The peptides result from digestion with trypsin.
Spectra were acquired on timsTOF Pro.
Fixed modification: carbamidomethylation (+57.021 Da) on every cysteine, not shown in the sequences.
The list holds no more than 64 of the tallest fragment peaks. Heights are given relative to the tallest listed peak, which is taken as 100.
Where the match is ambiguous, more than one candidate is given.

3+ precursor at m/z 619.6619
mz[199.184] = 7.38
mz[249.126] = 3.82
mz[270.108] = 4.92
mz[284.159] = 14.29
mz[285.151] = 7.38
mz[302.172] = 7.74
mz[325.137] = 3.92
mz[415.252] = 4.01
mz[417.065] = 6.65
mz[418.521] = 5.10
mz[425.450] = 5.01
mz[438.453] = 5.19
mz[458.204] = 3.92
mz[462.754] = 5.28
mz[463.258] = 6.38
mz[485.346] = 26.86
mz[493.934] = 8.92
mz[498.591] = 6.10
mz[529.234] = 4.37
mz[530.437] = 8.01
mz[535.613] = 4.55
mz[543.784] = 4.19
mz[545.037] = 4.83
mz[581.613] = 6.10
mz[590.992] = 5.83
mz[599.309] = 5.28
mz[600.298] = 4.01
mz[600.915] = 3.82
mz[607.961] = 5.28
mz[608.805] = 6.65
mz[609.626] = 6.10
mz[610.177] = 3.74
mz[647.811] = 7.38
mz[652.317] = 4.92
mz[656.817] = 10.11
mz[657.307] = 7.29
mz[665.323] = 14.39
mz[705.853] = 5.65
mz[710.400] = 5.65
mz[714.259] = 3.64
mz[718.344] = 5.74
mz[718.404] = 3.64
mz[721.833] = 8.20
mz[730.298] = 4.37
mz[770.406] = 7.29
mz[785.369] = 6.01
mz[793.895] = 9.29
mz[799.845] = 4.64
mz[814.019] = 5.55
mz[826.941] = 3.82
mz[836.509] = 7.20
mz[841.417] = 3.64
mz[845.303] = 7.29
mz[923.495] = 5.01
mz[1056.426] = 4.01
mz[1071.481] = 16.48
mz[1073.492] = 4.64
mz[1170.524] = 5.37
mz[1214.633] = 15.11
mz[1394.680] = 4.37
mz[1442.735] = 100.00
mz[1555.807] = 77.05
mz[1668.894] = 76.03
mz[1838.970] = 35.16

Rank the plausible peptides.
STLILDQYHADDPLKK (99%)

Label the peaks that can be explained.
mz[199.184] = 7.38 [?]
mz[249.126] = 3.82 [?]
mz[270.108] = 4.92 [?]
mz[284.159] = 14.29 [b3-H2O+]
mz[285.151] = 7.38 [?]
mz[302.172] = 7.74 [b3+]
mz[325.137] = 3.92 [?]
mz[415.252] = 4.01 [b4+]
mz[417.065] = 6.65 [?]
mz[418.521] = 5.10 [?]
mz[425.450] = 5.01 [?]
mz[438.453] = 5.19 [?]
mz[458.204] = 3.92 [?]
mz[462.754] = 5.28 [?]
mz[463.258] = 6.38 [?]
mz[485.346] = 26.86 [y4+]
mz[493.934] = 8.92 [?]
mz[498.591] = 6.10 [?]
mz[529.234] = 4.37 [?]
mz[530.437] = 8.01 [?]
mz[535.613] = 4.55 [?]
mz[543.784] = 4.19 [y9++]
mz[545.037] = 4.83 [?]
mz[581.613] = 6.10 [?]
mz[590.992] = 5.83 [?]
mz[599.309] = 5.28 [y10-NH3++]
mz[600.298] = 4.01 [?]
mz[600.915] = 3.82 [?]
mz[607.961] = 5.28 [?]
mz[608.805] = 6.65 [?]
mz[609.626] = 6.10 [?]
mz[610.177] = 3.74 [?]
mz[647.811] = 7.38 [?]
mz[652.317] = 4.92 [?]
mz[656.817] = 10.11 [y11-NH3++]
mz[657.307] = 7.29 [?]
mz[665.323] = 14.39 [y11++]
mz[705.853] = 5.65 [?]
mz[710.400] = 5.65 [?]
mz[714.259] = 3.64 [?]
mz[718.344] = 5.74 [?]
mz[718.404] = 3.64 [?]
mz[721.833] = 8.20 [?]
mz[730.298] = 4.37 [?]
mz[770.406] = 7.29 [?]
mz[785.369] = 6.01 [?]
mz[793.895] = 9.29 [?]
mz[799.845] = 4.64 [?]
mz[814.019] = 5.55 [?]
mz[826.941] = 3.82 [?]
mz[836.509] = 7.20 [?]
mz[841.417] = 3.64 [?]
mz[845.303] = 7.29 [?]
mz[923.495] = 5.01 [y8+]
mz[1056.426] = 4.01 [?]
mz[1071.481] = 16.48 [?]
mz[1073.492] = 4.64 [?]
mz[1170.524] = 5.37 [?]
mz[1214.633] = 15.11 [y10+]
mz[1394.680] = 4.37 [?]
mz[1442.735] = 100.00 [y12+]
mz[1555.807] = 77.05 [y13+]
mz[1668.894] = 76.03 [y14+]
mz[1838.970] = 35.16 [?]

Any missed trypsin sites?
Cleavage was missed after K15, for a total of 1.